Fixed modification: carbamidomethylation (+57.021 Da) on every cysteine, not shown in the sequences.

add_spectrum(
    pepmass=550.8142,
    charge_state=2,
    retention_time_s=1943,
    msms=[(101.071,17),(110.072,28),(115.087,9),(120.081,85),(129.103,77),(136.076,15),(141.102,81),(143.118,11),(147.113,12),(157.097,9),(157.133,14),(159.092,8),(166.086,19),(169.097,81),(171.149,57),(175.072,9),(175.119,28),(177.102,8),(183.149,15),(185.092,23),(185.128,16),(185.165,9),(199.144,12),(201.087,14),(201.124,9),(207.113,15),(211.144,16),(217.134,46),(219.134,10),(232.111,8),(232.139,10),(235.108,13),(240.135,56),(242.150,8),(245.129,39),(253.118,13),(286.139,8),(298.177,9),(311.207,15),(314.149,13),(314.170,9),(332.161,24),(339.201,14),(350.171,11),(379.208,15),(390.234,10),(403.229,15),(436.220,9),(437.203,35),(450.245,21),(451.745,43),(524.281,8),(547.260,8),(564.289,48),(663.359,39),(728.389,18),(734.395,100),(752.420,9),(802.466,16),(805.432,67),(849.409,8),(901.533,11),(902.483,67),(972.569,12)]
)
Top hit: VVPAAVNAFGR (almost certain)
Modifications: none; Elemental formula: C50H81N15O13; Error: +0.0 ppm; Matched intensity: 44%; Bond coverage: 9 of 10; From protein: Uncharacterized protein (BOX15_Mlig004297g2, A0A267H3Q9); Neutral mass: 1099.614 Da
Assignments: 120.081 Imm-F, 171.149 a2, 175.119 y1, 199.144 b2, 232.139 y2, 240.135 int(PAA), 242.150 int(AAV), 339.201 int(VPAA), 379.208 y3, 450.245 y4, 451.745 y9++, 524.281 int(PAAVNA), 547.260 y5-NH3, 564.289 y5, 663.359 y6, 734.395 y7, 805.432 y8, 902.483 y9

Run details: Derived from Macrostomum lignano. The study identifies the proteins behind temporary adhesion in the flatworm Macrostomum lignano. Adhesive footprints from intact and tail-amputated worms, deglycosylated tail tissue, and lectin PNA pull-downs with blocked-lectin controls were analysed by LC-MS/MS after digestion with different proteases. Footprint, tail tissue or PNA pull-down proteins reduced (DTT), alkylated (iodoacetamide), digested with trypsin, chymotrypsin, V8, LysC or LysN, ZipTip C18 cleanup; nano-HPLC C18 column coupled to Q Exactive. The sample: strain: DV1. Proteolysis was carried out with trypsin. Mass spectrometer Q Exactive, fragmentation HCD.